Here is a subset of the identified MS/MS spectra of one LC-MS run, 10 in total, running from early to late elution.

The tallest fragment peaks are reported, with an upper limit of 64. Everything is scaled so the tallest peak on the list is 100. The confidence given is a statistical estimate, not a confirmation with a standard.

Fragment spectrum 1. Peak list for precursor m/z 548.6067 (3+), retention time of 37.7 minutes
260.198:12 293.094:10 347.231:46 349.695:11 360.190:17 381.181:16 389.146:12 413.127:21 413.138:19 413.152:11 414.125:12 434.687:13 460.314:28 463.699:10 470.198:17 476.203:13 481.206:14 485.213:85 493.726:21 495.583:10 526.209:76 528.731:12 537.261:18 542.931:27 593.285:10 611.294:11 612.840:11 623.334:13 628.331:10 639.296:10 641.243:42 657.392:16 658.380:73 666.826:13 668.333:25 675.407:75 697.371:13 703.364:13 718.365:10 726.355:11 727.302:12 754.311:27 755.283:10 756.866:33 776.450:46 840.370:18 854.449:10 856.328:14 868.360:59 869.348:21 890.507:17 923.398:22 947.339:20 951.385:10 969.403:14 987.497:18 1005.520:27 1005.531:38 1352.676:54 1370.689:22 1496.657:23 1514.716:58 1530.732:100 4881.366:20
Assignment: LC[Carbamidomethyl]DHIDNTQSLSLK
Probability: 0.99
Marked peaks:
260.20,y2+
347.23,y3+
389.15,b3+
413.13,int(C[Carbamidomethyl]DH)
434.69,b7++
460.31,y4+
476.20,b8-H2O++
481.21,int(DHID)
485.21,b8++
526.21,b4+
542.93,precursor-NH3+++
611.29,a5+
628.33,y11++
639.30,b5+
657.39,y6-H2O+
658.38,y6-NH3+
675.41,y6+
754.31,b6+
756.87,y13-H2O++
776.45,y7+
840.37,a7+
868.36,b7+
890.51,y8+
951.39,b8-H2O+
969.40,b8+
987.50,y9-H2O+
1005.52,y9+
1352.68,y12-H2O+
1370.69,y12+
1530.73,y13+

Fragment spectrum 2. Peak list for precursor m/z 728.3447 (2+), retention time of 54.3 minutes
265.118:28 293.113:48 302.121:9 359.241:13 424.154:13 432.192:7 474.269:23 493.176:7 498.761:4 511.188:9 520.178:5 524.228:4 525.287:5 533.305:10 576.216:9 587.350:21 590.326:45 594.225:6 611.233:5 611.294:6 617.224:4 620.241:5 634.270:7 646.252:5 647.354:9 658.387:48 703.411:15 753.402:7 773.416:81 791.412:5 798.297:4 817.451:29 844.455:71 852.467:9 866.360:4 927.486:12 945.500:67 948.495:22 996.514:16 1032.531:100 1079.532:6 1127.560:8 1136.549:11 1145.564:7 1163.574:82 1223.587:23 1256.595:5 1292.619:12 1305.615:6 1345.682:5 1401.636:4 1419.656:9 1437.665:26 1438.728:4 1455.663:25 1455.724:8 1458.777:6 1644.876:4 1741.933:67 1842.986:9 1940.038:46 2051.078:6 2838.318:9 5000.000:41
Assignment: TMSGMMNLGGSLTR
Probability: 0.90
Marked peaks:
302.12,b3-H2O+
533.31,y5+
590.33,y6+
703.41,y7+
817.45,y8+
866.36,b8+
948.50,y9+
1079.53,y10+
1136.55,y11+
1223.59,y12+

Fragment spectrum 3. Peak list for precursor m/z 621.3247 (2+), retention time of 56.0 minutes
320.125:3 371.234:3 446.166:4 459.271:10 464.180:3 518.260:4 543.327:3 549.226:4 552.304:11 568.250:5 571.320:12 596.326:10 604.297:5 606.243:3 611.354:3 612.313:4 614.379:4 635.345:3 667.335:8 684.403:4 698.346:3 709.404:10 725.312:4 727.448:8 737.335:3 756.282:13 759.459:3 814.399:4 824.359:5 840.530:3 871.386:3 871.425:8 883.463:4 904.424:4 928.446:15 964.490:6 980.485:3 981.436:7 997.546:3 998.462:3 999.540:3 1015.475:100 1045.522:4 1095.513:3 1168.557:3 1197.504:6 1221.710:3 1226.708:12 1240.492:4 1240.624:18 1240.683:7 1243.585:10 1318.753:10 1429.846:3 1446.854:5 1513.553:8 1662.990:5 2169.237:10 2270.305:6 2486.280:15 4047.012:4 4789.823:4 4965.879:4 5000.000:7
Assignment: LISGGFDYELK
Probability: 0.99
Marked peaks:
320.13,int(GFD)
371.23,b4+
552.30,y4+
612.31,precursor-H2O++
667.34,y5+
814.40,y6+
871.43,y7+
928.45,y8+
998.46,y9-NH3+
1015.48,y9+

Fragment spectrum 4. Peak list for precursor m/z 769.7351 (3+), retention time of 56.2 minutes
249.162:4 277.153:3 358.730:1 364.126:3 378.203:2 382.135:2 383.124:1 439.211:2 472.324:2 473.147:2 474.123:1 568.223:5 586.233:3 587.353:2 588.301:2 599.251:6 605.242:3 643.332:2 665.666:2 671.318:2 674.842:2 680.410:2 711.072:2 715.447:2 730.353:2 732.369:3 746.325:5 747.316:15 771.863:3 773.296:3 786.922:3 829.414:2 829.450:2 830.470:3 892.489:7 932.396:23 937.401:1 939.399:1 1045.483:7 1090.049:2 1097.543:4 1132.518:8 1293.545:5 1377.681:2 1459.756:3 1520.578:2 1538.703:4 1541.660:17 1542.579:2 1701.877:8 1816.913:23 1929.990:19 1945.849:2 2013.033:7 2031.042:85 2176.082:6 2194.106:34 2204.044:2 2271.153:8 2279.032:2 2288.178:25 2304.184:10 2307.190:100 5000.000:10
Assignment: IYTLDEIREENTDKELIGR
Probability: 0.99
Marked peaks:
249.16,a2+
277.15,b2+
378.20,b3+
587.35,y5+
588.30,b5-H2O+
715.45,y6+
730.35,b12-H2O++
786.92,y13++
830.47,y7+
1459.76,y12+
1701.88,y14+
1816.91,y15+
1929.99,y16+
2013.03,y17-H2O+
2031.04,y17+
2176.08,y18-H2O+
2194.11,y18+
2307.19,precursor+

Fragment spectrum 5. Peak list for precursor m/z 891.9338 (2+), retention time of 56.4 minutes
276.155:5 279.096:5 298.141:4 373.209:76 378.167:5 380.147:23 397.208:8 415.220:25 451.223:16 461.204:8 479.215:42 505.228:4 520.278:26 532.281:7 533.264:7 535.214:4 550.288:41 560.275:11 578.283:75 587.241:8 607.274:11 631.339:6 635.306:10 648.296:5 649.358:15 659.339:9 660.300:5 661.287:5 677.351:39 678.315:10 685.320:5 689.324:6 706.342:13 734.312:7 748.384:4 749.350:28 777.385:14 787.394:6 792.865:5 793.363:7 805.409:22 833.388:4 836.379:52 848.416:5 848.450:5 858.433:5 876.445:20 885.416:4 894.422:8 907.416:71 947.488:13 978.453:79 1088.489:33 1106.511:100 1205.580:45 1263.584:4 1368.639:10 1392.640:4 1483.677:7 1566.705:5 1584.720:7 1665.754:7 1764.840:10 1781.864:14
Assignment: VVTDYVQAASNDFPEK
Probability: 0.99
Marked peaks:
276.16,y2+
279.10,int(DY)
373.21,y3+
378.17,int(DYV)
380.15,int(TDY)
397.21,b4-H2O+
415.22,b4+
479.22,int(VTDY)
520.28,y4+
550.29,a5+
560.28,b5-H2O+
578.28,b5+
635.31,y5+
649.36,a6+
659.34,b6-H2O+
677.35,b6+
749.35,y6+
787.39,b7-H2O+
792.87,y14++
793.36,y14++ iso1
805.41,b7+
833.39,y15-H2O++
836.38,y7+
848.45,a8+
858.43,b8-H2O+
876.45,b8+
907.42,y8+
947.49,b9+
978.45,y9+
1106.51,y10+
1205.58,y11+
1263.58,b12+
1368.64,y12+
1392.64,b13-H2O+
1483.68,y13+
1566.71,y14-H2O+
1584.72,y14+

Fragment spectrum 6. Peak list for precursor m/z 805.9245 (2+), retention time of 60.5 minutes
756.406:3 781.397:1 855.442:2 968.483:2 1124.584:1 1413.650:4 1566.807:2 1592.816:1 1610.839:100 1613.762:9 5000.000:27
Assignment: MLLERPDGLYTFR
Probability: 0.90
Marked peaks:
756.41,y6+
855.44,b7+
968.48,y8+
1124.58,y9+
1610.84,precursor+

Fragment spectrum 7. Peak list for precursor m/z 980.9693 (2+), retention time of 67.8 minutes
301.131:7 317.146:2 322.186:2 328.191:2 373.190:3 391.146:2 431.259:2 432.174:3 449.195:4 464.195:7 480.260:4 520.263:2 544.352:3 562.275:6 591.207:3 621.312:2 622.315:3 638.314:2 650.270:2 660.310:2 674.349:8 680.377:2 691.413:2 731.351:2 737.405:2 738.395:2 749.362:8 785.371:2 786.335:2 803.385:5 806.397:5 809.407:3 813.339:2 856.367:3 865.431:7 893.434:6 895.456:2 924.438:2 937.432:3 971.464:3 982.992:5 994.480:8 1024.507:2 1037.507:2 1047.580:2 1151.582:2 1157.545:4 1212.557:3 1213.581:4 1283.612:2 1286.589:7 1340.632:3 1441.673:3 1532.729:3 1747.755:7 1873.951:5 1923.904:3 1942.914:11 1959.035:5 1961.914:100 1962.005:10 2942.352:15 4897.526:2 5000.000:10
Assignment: IVC[Carbamidomethyl]FTGAGMSAESGIGTFR
Probability: 0.90
Marked peaks:
322.19,y2+
373.19,b3+
480.26,y4+
520.26,b4+
621.31,b5+
660.31,b6-H2O+
731.35,b7-H2O+
737.41,y7+
749.36,b7+
806.40,b8+
924.44,y18++
937.43,b9+
1024.51,y10+
1212.56,y12+
1283.61,y13+
1340.63,y14+
1441.67,y15+

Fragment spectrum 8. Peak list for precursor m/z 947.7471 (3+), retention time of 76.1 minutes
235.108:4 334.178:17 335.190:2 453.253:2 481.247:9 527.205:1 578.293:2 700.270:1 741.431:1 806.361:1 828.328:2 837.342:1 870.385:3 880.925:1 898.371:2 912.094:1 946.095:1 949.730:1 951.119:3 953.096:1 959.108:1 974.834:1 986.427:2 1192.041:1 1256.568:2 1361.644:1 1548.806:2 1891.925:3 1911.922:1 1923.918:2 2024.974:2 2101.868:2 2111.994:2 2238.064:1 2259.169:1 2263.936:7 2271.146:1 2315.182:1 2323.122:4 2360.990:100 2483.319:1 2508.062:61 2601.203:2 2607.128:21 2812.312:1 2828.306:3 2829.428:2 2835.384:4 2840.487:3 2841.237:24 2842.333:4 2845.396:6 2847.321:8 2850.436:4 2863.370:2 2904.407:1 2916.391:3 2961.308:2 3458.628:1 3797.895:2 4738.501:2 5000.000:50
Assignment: SFVFPYEMTEFHQEQLQC[Carbamidomethyl]YSDR
Probability: 0.90
Marked peaks:
235.11,b2+
334.18,b3+
453.25,a4+
481.25,b4+
578.29,b5+
700.27,y5+
828.33,y6+
870.39,y13++
986.43,y15++
2263.94,y17+
2360.99,y18+
2508.06,y19+
2607.13,y20+
2841.24,precursor+

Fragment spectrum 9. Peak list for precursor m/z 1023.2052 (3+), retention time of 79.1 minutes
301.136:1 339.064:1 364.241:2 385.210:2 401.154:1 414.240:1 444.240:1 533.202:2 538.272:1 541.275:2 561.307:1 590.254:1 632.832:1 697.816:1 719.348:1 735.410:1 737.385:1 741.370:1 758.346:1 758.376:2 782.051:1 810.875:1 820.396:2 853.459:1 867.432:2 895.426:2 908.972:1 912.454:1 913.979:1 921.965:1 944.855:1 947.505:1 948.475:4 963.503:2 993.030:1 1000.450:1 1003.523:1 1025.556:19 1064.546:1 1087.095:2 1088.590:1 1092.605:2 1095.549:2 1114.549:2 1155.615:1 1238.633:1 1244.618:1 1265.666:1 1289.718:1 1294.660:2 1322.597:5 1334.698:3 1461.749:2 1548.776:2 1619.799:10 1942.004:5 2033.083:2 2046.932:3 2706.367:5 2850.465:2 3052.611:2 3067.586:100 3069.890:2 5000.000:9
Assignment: ILHC[Carbamidomethyl]AYHPTDNIIAIATAHNLFTYVAK
Probability: 0.90
Marked peaks:
364.24,b3+
538.27,y9-NH3++
632.83,y11++
758.38,b6+
867.43,a7+
895.43,b7+
1087.10,y20++
1092.61,y9+
1155.62,y21++
1294.66,b23++
1322.60,b11+
1548.78,b13+
1619.80,b14+
2850.47,b25+
3067.59,precursor+

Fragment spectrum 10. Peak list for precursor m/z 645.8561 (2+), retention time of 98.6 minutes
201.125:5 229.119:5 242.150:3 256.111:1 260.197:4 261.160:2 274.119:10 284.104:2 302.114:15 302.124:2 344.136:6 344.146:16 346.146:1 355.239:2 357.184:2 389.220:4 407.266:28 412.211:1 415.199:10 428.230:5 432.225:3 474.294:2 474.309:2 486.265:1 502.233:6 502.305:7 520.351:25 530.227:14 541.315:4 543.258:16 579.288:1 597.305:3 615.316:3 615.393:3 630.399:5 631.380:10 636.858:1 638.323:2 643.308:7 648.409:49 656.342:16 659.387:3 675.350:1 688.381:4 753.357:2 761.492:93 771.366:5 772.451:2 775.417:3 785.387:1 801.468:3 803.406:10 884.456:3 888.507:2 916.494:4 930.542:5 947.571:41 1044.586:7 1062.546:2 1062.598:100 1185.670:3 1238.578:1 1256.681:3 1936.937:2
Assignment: DIDWLQIFLK
Probability: 0.99
Marked peaks:
201.13,a2+
229.12,b2+
242.15,int(LQ)
260.20,y2+
261.16,int(IF)
274.12,int(DW-CO)
302.11,int(DW)
344.15,b3+
389.22,int(QIF)
407.27,y3+
415.20,int(IDW)
428.23,int(WLQ)
474.29,y7++
502.23,a4+
502.31,int(LQIF)
520.35,y4+
530.23,b4+
541.32,int(WLQI)
543.26,int(DWLQ)
615.32,a5+
631.38,y5-NH3+
636.86,precursor-H2O++
643.31,b5+
648.41,y5+
753.36,b6-H2O+
761.49,y6+
771.37,b6+
884.46,b7+
930.54,y7-NH3+
947.57,y7+
1044.59,y8-H2O+
1062.60,y8+

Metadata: The sample was obtained from Adineta vaga. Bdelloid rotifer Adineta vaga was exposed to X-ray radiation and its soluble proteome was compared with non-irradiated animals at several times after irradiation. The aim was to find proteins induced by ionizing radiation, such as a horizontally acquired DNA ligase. Proteins were subjected to digestion with trypsin. Recorded on timsTOF Pro.